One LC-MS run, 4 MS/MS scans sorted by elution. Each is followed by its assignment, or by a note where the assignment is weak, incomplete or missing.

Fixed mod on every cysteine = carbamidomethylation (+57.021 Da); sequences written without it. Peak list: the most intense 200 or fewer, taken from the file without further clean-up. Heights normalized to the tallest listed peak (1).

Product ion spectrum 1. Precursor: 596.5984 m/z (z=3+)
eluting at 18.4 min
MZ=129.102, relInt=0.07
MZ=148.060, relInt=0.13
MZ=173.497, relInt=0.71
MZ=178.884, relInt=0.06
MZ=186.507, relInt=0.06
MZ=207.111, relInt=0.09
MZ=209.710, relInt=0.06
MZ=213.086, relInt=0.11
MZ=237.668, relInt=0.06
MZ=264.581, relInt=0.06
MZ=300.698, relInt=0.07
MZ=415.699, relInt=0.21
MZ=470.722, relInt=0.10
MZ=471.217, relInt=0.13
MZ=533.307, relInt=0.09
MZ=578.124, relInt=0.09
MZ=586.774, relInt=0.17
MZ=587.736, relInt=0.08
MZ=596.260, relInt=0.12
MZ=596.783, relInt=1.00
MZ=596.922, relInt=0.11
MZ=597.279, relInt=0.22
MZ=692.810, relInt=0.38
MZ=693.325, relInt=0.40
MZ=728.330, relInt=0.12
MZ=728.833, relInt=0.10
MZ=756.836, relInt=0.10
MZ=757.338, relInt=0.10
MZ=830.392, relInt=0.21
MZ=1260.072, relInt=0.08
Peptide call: KGDDQN(+0.98)RQTGAPDAGQE
Est. probability: 0.75
Not ruled out: KGDDQ(+0.98)NRQTGAPDAGQE (0.05); KGDDQNRQ(+0.98)TGAPDAGQE (0.05)
Fragment assignments under the best match:
* 148.060 = y1
* 586.774 = b11++
* 692.810 = b13++
* 728.330 = b14++
* 756.836 = b15++
* 728.833 = b14++ isotope
* 757.338 = b15++ isotope

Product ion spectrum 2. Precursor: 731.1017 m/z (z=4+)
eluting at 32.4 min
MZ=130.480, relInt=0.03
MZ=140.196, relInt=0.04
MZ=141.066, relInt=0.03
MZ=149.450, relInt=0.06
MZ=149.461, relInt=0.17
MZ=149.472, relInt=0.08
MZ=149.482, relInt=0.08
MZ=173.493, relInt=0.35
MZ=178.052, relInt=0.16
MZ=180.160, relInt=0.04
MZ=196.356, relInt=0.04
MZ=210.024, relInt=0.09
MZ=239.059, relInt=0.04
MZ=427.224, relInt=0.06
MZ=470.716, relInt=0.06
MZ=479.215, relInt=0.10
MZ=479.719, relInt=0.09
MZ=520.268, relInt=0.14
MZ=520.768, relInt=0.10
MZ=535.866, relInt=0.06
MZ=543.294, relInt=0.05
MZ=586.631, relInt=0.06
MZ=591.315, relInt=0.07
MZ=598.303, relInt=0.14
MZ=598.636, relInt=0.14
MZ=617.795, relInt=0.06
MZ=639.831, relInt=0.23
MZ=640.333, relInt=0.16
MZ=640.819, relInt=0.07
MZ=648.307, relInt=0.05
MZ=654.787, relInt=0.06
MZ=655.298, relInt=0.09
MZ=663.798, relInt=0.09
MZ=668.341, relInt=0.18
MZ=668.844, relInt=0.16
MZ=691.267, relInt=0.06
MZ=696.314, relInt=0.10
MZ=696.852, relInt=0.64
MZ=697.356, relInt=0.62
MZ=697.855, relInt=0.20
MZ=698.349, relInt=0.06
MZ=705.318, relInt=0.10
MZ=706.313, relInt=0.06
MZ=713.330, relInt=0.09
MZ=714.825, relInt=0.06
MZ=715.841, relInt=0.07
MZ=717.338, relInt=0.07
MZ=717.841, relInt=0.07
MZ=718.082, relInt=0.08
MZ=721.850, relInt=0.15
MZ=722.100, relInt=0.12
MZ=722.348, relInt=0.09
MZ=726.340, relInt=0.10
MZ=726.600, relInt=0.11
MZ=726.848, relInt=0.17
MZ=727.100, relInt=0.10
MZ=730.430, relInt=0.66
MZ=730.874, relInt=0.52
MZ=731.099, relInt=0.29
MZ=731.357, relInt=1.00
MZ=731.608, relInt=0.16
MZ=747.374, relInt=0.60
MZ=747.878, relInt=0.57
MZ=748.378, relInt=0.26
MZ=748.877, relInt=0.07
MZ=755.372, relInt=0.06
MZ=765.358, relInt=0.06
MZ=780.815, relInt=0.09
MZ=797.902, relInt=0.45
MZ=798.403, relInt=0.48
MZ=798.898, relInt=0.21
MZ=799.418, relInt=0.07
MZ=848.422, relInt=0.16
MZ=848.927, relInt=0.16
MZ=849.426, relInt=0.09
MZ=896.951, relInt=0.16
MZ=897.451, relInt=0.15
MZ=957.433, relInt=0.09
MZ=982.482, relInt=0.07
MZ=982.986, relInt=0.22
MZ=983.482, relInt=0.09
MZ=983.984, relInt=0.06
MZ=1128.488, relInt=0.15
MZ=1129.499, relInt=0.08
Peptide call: EKREPDSN(+0.98)GGGPTTTGGPPAGAEEAQRPR with an M+1 precursor
Est. probability: 0.90
Modified residues: deamidation on N8
Monoisotopic mass: 2919.3707 Da
Intensity explained: 57%
Fragment assignments:
* 591.315 = y11++
* 639.831 = y12++
* 668.341 = y13++
* 696.852 = y14++
* 747.374 = y15++
* 797.902 = y16++
* 848.422 = y17++
* 896.951 = y18++
* 598.303 = y18+++
* 982.482 = y21++
* 543.294 = b4
* 755.372 = b6
* 957.433 = b8
* 479.215 = b8++
* 1128.488 = b11
* 663.798 = b13++
* 654.787 = b13-H2O++
* 655.298 = b13-NH3++
* 705.318 = b14-H2O++
* 726.340 = precursor-H2O++++
* 726.600 = precursor-NH3++++
* 479.719 = b8++ isotope
* 598.636 = y18+++ isotope
* 640.333 = y12++ isotope
* 668.844 = y13++ isotope
* 697.356 = y14++ isotope
* 697.855 = y14++ 2nd isotope
* 726.848 = precursor-NH3++++ isotope
* 727.100 = precursor-NH3++++ 2nd isotope
* 747.878 = y15++ isotope
* 748.378 = y15++ 2nd isotope
* 748.877 = y15++ 3rd isotope
* 798.403 = y16++ isotope
* 798.898 = y16++ 2nd isotope
* 848.927 = y17++ isotope
* 849.426 = y17++ 2nd isotope
* 897.451 = y18++ isotope
* 982.986 = y21++ isotope
* 983.482 = y21++ 2nd isotope
* 983.984 = y21++ 3rd isotope
* 1129.499 = b11 isotope

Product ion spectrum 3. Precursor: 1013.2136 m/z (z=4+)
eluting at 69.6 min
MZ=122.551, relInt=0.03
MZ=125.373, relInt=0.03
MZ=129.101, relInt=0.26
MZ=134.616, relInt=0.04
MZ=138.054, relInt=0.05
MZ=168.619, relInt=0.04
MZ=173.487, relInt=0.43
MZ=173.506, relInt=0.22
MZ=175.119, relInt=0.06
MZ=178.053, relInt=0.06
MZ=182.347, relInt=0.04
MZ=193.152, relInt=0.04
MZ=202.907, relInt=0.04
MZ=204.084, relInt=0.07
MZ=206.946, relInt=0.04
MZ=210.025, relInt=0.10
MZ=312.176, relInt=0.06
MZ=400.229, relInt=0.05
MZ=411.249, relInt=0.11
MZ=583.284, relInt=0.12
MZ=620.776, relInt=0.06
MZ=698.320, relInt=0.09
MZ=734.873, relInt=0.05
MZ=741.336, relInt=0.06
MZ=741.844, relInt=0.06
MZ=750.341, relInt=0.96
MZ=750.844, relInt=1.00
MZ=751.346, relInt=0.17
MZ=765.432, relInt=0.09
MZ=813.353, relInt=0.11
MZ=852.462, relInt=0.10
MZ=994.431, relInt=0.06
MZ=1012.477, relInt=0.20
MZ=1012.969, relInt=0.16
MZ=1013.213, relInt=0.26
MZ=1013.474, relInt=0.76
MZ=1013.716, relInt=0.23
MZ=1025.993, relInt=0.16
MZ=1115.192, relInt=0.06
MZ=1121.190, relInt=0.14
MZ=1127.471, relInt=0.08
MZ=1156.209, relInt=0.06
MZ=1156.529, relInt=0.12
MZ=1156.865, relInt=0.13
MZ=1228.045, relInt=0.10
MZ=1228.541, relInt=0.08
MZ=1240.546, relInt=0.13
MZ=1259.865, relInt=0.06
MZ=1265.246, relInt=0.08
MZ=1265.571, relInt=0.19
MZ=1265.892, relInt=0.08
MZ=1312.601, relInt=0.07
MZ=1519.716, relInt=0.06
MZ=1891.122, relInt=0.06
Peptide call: GAKPNDPGSAEAVEGSKPEEVGSEQGDSVLDAQDGDDHVR with an M+1 precursor
Est. probability: 0.60
Fragment assignments:
* 175.119 = y1
* 411.249 = y3
* 698.320 = y6
* 813.353 = y7
* 1127.471 = y10
* 1240.546 = y11
* 620.776 = y11++
* 1156.209 = y34+++
* 583.284 = b6
* 994.431 = y9-H2O

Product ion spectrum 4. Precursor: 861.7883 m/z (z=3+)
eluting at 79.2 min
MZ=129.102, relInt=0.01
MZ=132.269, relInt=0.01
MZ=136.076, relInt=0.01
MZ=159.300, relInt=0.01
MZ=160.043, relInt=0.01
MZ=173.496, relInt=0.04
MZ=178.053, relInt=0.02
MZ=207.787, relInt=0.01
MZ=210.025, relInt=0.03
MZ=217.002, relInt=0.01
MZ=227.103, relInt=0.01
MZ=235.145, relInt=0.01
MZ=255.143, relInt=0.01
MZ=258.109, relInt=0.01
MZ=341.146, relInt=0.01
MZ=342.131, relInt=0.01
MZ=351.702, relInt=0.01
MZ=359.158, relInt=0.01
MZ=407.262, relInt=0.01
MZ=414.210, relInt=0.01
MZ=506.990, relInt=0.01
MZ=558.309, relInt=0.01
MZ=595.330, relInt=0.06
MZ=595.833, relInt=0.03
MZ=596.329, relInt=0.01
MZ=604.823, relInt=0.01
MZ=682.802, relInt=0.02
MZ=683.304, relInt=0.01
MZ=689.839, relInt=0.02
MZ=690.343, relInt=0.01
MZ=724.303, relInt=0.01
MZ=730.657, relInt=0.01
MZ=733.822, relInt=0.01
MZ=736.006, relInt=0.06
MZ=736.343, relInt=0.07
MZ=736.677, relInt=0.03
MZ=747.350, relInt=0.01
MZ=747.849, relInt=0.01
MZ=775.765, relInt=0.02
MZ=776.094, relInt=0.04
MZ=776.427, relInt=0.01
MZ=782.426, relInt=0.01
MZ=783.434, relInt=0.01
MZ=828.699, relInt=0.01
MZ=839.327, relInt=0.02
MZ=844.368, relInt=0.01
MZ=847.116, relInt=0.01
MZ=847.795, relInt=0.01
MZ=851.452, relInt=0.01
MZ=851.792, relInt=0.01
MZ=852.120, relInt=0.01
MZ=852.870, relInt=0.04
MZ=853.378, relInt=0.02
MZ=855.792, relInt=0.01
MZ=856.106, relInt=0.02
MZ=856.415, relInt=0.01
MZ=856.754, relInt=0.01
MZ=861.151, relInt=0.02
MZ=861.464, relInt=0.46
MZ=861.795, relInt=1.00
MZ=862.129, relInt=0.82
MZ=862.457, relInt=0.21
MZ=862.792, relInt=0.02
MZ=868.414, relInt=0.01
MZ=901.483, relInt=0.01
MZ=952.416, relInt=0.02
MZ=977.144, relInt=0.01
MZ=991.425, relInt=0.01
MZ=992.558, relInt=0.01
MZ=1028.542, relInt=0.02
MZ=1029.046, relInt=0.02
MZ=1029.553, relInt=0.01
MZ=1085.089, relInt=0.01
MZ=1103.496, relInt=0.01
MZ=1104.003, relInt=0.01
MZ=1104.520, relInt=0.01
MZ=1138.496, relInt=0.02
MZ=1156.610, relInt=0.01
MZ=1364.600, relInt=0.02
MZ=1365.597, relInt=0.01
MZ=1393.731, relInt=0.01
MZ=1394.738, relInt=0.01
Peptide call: AADRLPNLASPSAEGPPRPSPGTAPR with an M+1 precursor
Est. probability: 0.60
Fragment assignments:
* 782.426 = y8
* 595.330 = y12++
* 1028.542 = y21++
* 1085.089 = y22++
* 775.765 = y23+++
* 258.109 = b3
* 414.210 = b4
* 1393.731 = b14
* 255.143 = y2-NH3
* 558.309 = y11-NH3++
* 855.792 = precursor-NH3+++
* 861.464 = precursor+++
* 595.833 = y12++ isotope
* 596.329 = y12++ 2nd isotope
* 776.094 = y23+++ isotope
* 776.427 = y23+++ 2nd isotope
* 783.434 = y8 isotope
* 861.795 = precursor+++ isotope
* 862.129 = precursor+++ 2nd isotope
* 862.457 = precursor+++ 3rd isotope
* 1029.046 = y21++ isotope
* 1029.553 = y21++ 2nd isotope
* 1394.738 = b14 isotope

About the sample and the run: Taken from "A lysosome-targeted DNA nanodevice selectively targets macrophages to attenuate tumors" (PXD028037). Origin (species): Mus musculus. Cells lysed in 4% sodium deoxycholate, reduced with DTT, alkylated with iodoacetamide, trypsin digested overnight, SDC removed by TFA precipitation, desalted on Oasis HLB µElution plate; LC-MS/MS on Orbitrap Fusion Lumos. Proteolysis: trypsin. The instrument was Orbitrap Fusion Lumos, and the fragmentation method was HCD.